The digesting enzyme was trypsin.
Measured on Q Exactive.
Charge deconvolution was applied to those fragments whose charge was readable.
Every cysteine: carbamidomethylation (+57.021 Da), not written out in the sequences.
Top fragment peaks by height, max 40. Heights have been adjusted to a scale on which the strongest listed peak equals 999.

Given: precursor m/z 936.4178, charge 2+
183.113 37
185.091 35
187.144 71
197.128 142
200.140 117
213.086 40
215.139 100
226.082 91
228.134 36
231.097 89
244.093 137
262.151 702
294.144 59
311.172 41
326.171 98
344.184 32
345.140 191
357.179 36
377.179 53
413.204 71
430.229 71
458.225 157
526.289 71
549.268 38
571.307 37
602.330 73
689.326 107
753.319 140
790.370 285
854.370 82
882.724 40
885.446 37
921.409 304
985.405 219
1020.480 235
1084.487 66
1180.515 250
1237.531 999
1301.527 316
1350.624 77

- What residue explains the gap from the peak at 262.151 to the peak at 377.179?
  A residue mass of 115.027, that of aspartate (D), matches the observed gap of 115.028.

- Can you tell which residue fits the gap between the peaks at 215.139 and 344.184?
  Observed 129.045, residue mass 129.043, matched to glutamate (E).

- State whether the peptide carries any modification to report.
  Yes. Modification list: oxidation on M12.

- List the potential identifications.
  ITENIGCVMTGM(+15.99)TADSR
Certainty: secure, 99%

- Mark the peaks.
  262.151: y2, 377.179: y3, 549.268: y5, 753.319: y7, 854.370: y8, 985.405: y9, 1084.487: y10, 1301.527: y12, 215.139: b2, 344.184: b3, 458.225: b4, 571.307: b5, 689.326: y7-CH4SO, 790.370: y8-CH4SO, 921.409: y9-CH4SO, 1020.480: y10-CH4SO, 1180.515: y11-CH4SO, 1237.531: y12-CH4SO, 1350.624: y13-CH4SO, 197.128: b2-H2O, 326.171: b3-H2O, 187.144: a2, 430.229: a4, 345.140: int TEN, 357.179: int ENI